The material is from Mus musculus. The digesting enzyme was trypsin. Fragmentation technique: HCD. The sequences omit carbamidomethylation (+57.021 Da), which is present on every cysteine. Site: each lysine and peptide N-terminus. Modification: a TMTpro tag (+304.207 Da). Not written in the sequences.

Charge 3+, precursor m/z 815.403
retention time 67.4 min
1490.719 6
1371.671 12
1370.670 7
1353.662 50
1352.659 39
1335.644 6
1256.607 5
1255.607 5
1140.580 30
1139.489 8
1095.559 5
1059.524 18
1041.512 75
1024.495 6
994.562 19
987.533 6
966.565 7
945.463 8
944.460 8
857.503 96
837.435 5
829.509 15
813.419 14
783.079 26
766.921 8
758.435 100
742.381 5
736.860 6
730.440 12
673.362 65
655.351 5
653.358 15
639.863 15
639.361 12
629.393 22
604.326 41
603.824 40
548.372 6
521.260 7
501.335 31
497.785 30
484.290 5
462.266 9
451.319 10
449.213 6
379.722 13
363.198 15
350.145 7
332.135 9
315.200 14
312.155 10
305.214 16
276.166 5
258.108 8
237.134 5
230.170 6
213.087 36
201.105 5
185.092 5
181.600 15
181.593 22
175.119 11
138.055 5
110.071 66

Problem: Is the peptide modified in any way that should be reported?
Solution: Yes, report phosphorylation on S13.

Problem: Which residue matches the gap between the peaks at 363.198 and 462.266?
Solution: A residue mass of 99.068, that of valine (V), matches the observed gap of 99.068.

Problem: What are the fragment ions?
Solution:
110.071 imm. H
175.119 y1
185.092 internal PD-CO
213.087 internal PD
237.134 internal VH
258.108 internal QE
276.166 y2
305.214 intact tag
312.155 internal PDV
350.145 internal HPD
363.198 y3
449.213 internal VHPD
462.266 y4
497.785 b6++
501.335 b2
521.260 y10-H3PO4++
603.824 b8++
604.326 b8++ isotope
629.393 b3
653.358 b9++
655.351 y6-H2O
673.362 y6
730.440 a4
742.381 y7-H3PO4
758.435 b4
813.419 y8-H3PO4
829.509 a5
837.435 b13-H3PO4++
857.503 b5
944.460 y9-H3PO4
945.463 y9-H3PO4 isotope
966.565 a6
994.562 b6
1041.512 b16++
1139.489 y10
1140.580 y11-H3PO4
1255.607 y12-H3PO4
1256.607 y12-H3PO4 isotope
1352.659 y13-H3PO4
1353.662 y13-H3PO4 isotope

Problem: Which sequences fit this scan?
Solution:
1) PVQEVHPDVPMAS[Phospho]PNVSTR (almost certain, 99%)

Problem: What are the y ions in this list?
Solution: y1, y2, y3, y4, y6 and y10.

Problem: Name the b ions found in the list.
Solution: b2, b3, b4, b5, b6, b8, b9 and b16.

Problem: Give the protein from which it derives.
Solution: PGC-1 and ERR-induced regulator in muscle protein 1 (Perm1, Q149B8), residues 277 to 295.

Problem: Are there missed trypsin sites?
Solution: Zero.